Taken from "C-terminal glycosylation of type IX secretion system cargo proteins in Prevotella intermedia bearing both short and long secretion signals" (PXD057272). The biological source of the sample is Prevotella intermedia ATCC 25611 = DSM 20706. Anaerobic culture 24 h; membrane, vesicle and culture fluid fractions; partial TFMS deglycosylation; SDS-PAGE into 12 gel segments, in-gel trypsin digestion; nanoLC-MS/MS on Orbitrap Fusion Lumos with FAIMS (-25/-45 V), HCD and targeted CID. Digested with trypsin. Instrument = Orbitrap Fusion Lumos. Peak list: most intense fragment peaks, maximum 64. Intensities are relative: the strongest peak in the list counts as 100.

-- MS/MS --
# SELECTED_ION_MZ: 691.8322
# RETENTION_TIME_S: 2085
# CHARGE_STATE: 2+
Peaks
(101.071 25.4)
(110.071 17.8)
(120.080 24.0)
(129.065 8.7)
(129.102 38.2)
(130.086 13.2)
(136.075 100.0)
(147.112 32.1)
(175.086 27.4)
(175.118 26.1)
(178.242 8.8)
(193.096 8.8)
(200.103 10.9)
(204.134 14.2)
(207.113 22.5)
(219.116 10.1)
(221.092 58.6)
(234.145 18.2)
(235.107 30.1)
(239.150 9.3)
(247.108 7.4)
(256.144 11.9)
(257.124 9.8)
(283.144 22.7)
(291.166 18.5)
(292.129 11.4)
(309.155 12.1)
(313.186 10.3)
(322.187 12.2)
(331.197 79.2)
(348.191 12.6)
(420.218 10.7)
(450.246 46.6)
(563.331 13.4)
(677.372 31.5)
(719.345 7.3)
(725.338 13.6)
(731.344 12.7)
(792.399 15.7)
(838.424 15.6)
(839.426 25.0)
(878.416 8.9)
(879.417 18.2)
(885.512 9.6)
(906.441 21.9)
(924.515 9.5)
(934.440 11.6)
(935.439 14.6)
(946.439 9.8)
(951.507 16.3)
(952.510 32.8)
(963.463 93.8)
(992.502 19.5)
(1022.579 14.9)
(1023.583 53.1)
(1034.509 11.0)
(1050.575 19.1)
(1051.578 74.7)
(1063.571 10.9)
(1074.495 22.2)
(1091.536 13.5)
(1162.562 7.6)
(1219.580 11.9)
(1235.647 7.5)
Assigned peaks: [(175.118, "y1"), (322.187, "y2"), (450.246, "y4"), (563.331, "y5"), (677.372, "y6"), (792.399, "y7"), (906.441, "y8"), (963.463, "y9"), (1162.562, "y11"), (1219.580, "y12"), (221.092, "b2"), (292.129, "b3"), (946.439, "y9-NH3"), (1074.495, "y10-NH3"), (193.096, "a2"), (257.124, "internal-GAQ"), (101.071, "imm(Q)"), (120.080, "imm(F)"), (136.075, "imm(Y)")]
Ranking:
* YGAQGNDNIGAFR [90%]
Formula: C59H87N19O20
Monoisotopic mass: 1381.6375 Da
Precursor error: +8.9 ppm
Bond coverage: 11 of 12
Measured neutral mass: 1381.650 Da
Specificity: one end was not made by the enzyme